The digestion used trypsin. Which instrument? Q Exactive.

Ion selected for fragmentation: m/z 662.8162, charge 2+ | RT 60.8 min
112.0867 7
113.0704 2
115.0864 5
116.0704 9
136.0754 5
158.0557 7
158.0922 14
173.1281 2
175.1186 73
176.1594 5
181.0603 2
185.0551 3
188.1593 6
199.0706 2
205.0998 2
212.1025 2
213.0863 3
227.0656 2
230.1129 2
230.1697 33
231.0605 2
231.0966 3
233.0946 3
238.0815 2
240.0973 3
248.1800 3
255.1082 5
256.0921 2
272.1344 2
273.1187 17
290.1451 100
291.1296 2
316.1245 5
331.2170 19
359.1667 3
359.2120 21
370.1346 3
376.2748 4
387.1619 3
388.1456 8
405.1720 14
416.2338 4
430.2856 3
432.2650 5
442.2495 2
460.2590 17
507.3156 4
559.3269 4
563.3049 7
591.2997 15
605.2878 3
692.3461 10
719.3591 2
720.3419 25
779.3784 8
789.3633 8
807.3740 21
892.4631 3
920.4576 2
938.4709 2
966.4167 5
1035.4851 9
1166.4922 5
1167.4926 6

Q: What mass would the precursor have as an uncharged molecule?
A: The value is 1323.618 Da, the product of (m/z − 1.00728) and 2.

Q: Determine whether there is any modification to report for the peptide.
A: Reportable modification: yes; a TMT 6/10/11-plex tag on the N-terminus, deamidation on Q4 and deamidation on N7.

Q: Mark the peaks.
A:
- imm R-NH3, 112.09
- y1-NH3, 158.09
- y1, 175.12
- int TM-CO, 205.10
- tag ion, 230.17
- int N[Deamidated]D, 231.06
- int TM, 233.09
- y2-H2O, 272.13
- y2-NH3, 273.12
- y2, 290.15
- a1, 331.22
- b1, 359.21
- y3-H2O, 387.16
- y3-NH3, 388.15
- y3, 405.17
- a2, 432.27
- b2-H2O, 442.25
- b2, 460.26
- a3, 563.30
- b3, 591.30
- y5, 605.29
- a4, 692.35
- b4, 720.34
- a5, 779.38
- b5-H2O, 789.36
- b5, 807.37
- a6, 892.46
- b6, 920.46
- y8, 966.42
- b7, 1035.49

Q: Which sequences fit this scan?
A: [TMT6plex]-ETMQ[Deamidated]SLN[Deamidated]DR [0.99]

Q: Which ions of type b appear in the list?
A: b1, b2, b3, b4, b5, b6 and b7.

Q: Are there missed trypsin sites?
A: No.